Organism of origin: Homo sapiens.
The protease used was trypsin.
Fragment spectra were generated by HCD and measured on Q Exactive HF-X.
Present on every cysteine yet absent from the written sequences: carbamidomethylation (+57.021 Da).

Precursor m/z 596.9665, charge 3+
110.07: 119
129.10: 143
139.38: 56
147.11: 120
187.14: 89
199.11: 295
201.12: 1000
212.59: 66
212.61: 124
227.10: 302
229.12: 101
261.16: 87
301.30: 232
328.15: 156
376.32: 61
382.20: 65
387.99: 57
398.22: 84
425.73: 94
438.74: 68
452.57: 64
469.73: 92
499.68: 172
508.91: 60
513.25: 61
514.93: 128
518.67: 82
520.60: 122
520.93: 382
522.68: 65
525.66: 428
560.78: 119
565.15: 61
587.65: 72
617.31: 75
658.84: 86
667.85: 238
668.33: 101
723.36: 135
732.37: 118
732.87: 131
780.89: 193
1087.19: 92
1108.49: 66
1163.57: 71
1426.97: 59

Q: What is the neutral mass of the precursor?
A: With 1.00728 as the proton mass, (m/z − 1.00728) × 3 = 1787.878 Da.

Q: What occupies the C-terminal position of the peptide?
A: Lysine (K).

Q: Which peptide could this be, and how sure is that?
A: DLPETLN[Deamidated]ELHLDHNK [95%]

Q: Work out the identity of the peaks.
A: 110.07 imm H | 129.10 y1-H2O | 147.11 y1 | 199.11 int PE-CO | 201.12 a2 | 227.10 int PE | 229.12 b2 | 261.16 y2 | 328.15 int PET | 382.20 y6++ | 398.22 y3 | 438.74 y7++ | 513.25 y4 | 520.93 y13+++ | 560.78 y9++ | 617.31 y10++ | 658.84 y11-H2O++ | 667.85 y11++ | 723.36 y12-H2O++ | 732.37 y12++ | 732.87 y12++ iso1 | 780.89 y13++ | 1163.57 b10